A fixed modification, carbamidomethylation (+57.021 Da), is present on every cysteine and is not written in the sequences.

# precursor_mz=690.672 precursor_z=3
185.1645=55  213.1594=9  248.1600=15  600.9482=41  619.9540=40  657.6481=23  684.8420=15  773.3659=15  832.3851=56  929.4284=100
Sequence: VLGHYRPQSCVAFCFTK (confidence 0.90)
Monoisotopic mass: 2068.9975 Da
Share of listed intensity explained: 100%
Protein match: ATP-dependent RNA helicase, specific for 23S rRNA (dbpA, Q88D75)
Location: 238-254
Fragment matches: a2 = 185.1645 | b2 = 213.1594 | y2 = 248.1600 | y14(3+) = 600.9482 | y15(3+) = 619.9540 | y16(3+) = 657.6481 | b12(2+) = 684.8420 | y6 = 773.3659 | y13(2+) = 832.3851 | y15(2+) = 929.4284

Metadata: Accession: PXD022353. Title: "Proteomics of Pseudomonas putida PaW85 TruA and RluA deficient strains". The sample was sourced from Pseudomonas putida KT2440. Conditions of this sample: strain: PaW85 (KT2440 isogenic); material: whole cells; genotype: rluA deletion; medium: M9 glucose + casamino acids; time: mid-log phase. Peptides were generated by digestion with trypsin. These spectra were measured on LTQ Orbitrap XL.